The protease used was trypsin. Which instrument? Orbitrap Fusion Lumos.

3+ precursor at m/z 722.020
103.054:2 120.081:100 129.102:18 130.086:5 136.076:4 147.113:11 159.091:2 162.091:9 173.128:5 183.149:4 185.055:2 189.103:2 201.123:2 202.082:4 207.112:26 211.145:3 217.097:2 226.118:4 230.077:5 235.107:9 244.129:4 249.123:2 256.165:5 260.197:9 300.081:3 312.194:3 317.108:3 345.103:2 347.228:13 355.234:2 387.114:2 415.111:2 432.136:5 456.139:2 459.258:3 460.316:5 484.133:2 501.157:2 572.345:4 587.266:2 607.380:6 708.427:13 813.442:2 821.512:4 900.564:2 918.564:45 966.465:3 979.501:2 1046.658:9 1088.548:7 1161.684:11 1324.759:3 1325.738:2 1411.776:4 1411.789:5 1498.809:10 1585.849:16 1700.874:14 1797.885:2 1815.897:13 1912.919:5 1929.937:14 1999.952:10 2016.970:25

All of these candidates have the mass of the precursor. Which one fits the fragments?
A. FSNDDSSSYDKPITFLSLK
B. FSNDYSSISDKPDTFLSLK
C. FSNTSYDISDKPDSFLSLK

Choose A, FSNDDSSSYDKPITFLSLK. The number of matched b and y ions is 19 for A, 11 for B and 9 for C.

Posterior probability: 0.99
Annotation: 120.08 is imm. F | 129.10 is y1-H2O | 130.09 is y1-NH3 | 136.08 is imm. Y | 147.11 is y1 | 173.13 is LS-CO internal | 183.15 is PI-CO internal | 201.12 is LS internal | 202.08 is SN internal | 207.11 is a2 | 211.15 is PI internal | 217.10 is b2-H2O | 230.08 is ND internal | 235.11 is b2 | 244.13 is DK internal | 249.12 is TF internal | 260.20 is y2 | 312.19 is PIT internal | 317.11 is SND internal | 345.10 is NDD internal | 347.23 is y3 | 432.14 is SNDD internal | 459.26 is PITF internal | 460.32 is y4 | 572.35 is y10-H2O^2 | 607.38 is y5 | 708.43 is y6 | 821.51 is y7 | 918.56 is y8 | 1046.66 is y9 | 1161.68 is y10 | 1324.76 is y11 | 1411.79 is y12 | 1498.81 is y13 | 1585.85 is y14 | 1700.87 is y15 | 1797.89 is y16-H2O | 1815.90 is y16 | 1912.92 is y17-NH3 | 1929.94 is y17 | 2016.97 is y18